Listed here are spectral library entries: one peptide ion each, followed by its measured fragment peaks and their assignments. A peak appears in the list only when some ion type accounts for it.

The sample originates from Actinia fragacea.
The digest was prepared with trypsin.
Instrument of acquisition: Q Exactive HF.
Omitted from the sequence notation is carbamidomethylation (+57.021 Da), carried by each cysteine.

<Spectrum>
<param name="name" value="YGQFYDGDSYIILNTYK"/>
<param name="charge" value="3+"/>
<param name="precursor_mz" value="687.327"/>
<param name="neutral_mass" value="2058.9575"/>
<mz>101.07 120.08 129.10 130.09 136.08 147.11 310.17 311.17 329.18 341.22 349.15 411.22 496.22 508.24 525.26 638.35 751.43 864.52 1015.37 1033.38</mz>
<intensity>0.11 0.31 0.09 0.05 1.00 0.13 0.11 0.05 0.05 0.32 0.14 0.11 0.05 0.06 0.20 0.42 0.53 0.23 0.06 0.05</intensity>
<label>"imm Q" "imm F" "y1-H2O" "y1-NH3" "imm Y" "y1" "y2" "internal LNT-H2O" "internal LNT" "internal ILN" "b3" "y3" "b4" "y4-NH3" "y4" "y5" "y6" "y7" "b9-H2O" "b9"</label>
</Spectrum>
Match confidence: high, 99%

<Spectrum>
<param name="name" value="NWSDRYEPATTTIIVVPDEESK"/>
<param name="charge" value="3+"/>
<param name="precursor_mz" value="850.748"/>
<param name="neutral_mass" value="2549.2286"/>
<mz>129.10 147.11 159.09 169.10 185.09 185.16 187.14 199.18 213.09 213.16 215.14 227.17 234.14 252.13 270.14 273.13 301.13 342.13 345.18 363.19 471.17 492.23 524.73 558.20 560.24 601.76 602.26 610.77 652.29 686.30 702.81 703.31 704.31 759.35 803.37 902.44 951.39 1015.53 1119.48 1128.61 1220.52 1404.61 1405.62 1422.62 1423.62 1535.71 1536.71</mz>
<intensity>0.05 0.04 0.05 0.04 0.08 0.04 0.04 0.03 0.04 0.05 0.04 0.04 0.07 0.06 0.06 0.11 0.08 0.05 0.04 0.04 0.13 0.10 0.04 0.04 0.07 0.04 0.06 0.17 0.08 0.08 0.24 0.26 1.00 0.05 0.40 0.41 0.34 0.43 0.15 0.10 0.06 0.10 0.12 0.05 0.07 0.05 0.07</intensity>
<label>"y1-H2O" "y1" "imm W" "internal PA" "internal PD-CO" "internal IV-CO" "internal TI-CO" "internal II-CO" "internal PD" "internal IV" "internal TI" "internal II" "y2" "internal PAT-H2O" "internal PAT" "a2" "b2" "internal PDE" "y3-H2O" "y3" "internal PDEE" "y4" "b8(2+)" "internal PDEES" "b9(2+)" "b10-H2O(2+)" "b10-NH3(2+)" "b10(2+)" "b11-H2O(2+)" "y6-H2O" "b12-H2O(2+)" "b12-H2O(2+) iso1" "y6" "b13-H2O(2+)" "y7" "y8" "b7" "y9" "b9" "y10" "b10" "b12-H2O" "b12-H2O iso1" "b12" "b12 iso1" "b13" "b13 iso1"</label>
</Spectrum>
Match confidence: high, 99%

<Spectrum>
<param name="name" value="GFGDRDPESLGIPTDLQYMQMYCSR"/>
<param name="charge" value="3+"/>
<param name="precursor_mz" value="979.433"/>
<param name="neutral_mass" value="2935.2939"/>
<mz>101.07 104.05 120.08 136.08 171.11 175.12 177.10 199.11 201.12 227.10 242.15 258.14 262.15 296.12 314.13 422.18 427.22 555.28 557.25 566.25 585.24 648.27 716.28 718.34 838.35 844.34 846.86 874.36 961.39 975.38 1046.48 1074.48 1113.49 1131.50 1138.44 1216.59 1244.59 1249.47 1266.50 1379.58 1494.60 1557.71 1558.71 1595.67 1670.79 1692.71</mz>
<intensity>0.06 0.05 0.13 0.07 0.12 0.09 0.07 0.14 0.07 0.13 0.06 0.06 0.10 0.10 0.43 0.21 0.16 0.28 0.08 0.15 0.21 0.12 0.29 0.08 0.10 0.32 0.30 0.11 0.07 0.48 0.05 0.13 0.04 0.79 0.62 0.65 1.00 0.07 0.42 0.14 0.12 0.05 0.07 0.05 0.06 0.67</intensity>
<label>"imm Q" "imm M" "imm F" "imm Y" "internal LG" "y1" "a2" "internal PT" "internal SL" "internal PE" "internal LQ" "internal SLG" "y2" "internal PES-H2O" "internal PES" "y3" "internal PESL" "internal PTDLQ" "b11-H2O(2+)" "b11(2+)" "y4" "b6" "y5" "internal PTDLQY" "y13-NH3(2+)" "y6" "y13(2+)" "b8" "b9" "y7" "a10" "b10" "b11-H2O" "b11" "y8" "a12" "b12" "y9-NH3" "y9" "y10" "y11" "b15" "b15 iso1" "y12" "b16" "y13"</label>
</Spectrum>
Match confidence: fairly high, 90%